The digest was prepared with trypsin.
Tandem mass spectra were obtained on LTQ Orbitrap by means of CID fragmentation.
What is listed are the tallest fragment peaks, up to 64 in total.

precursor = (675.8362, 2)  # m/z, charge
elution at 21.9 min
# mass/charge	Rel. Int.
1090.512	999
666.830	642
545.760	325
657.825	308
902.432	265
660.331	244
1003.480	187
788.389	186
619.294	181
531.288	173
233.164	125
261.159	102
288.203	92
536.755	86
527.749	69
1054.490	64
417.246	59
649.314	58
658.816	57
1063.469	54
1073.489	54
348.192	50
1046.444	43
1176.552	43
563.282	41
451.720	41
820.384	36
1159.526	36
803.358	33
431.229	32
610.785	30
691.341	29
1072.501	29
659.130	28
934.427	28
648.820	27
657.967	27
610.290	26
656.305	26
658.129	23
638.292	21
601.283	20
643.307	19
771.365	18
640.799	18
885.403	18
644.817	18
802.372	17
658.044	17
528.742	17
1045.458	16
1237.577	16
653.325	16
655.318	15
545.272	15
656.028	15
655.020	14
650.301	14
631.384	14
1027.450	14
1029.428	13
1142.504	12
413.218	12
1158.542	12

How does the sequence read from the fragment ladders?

The uncharged mass of the precursor at m/z 675.8362 (2+) is 1349.658 Da.

y ladder, read from the C-terminal end, beginning with water plus a proton (19.018):
y2 288.203: +269.185 = perhaps L/I + R (order unknown)
y3 417.246: +129.043 = E
y4 531.288: +114.042 = N
y5 660.331: +129.043 = E
y6 788.389: +128.058 = Q
y7 902.432: +114.043 = N
y8 1003.480: +101.048 = T
y9 1090.512: +87.032 = S
y10 1237.577: +147.065 = F
How far from the last y ion to MH+? 113.09 = L/I

From a start of one proton (1.007), the b ions read from the N-terminal end:
b2 261.159: +260.152 = perhaps F + L/I (order unknown)
b3 348.192: +87.033 = S
b5 563.282: +215.090 = perhaps N + T, or Q + S (order unknown)
b6 691.341: +128.059 = Q
b7 820.384: +129.043 = E
b8 934.427: +114.043 = N
b9 1063.469: +129.042 = E
b10 1176.552: +113.083 = L/I
Remainder from the last b ion to MH+ minus water: 156.10 = R

The peptide assignment is IFSTNQENELR, for which the calculated mass is 1349.658 Da. Telling L from I takes more than these masses.

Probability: 99%
Fragment ions:
288.20: y2
417.25: y3
531.29: y4
660.33: y5
788.39: y6
902.43: y7
451.72: y7++
1003.48: y8
1090.51: y9
545.76: y9++
1237.58: y10
619.29: y10++
261.16: b2
348.19: b3
563.28: b5
691.34: b6
820.38: b7
934.43: b8
1063.47: b9
1176.55: b10
643.31: y5-NH3
771.37: y6-NH3
885.40: y7-NH3
1072.50: y9-H2O
1073.49: y9-NH3
536.76: y9-H2O++
610.29: y10-H2O++
610.79: y10-NH3++
431.23: b4-H2O
545.27: b5-H2O
802.37: b7-H2O
803.36: b7-NH3
1045.46: b9-H2O
1046.44: b9-NH3
1158.54: b10-H2O
1159.53: b10-NH3
233.16: a2
666.83: prec-H2O++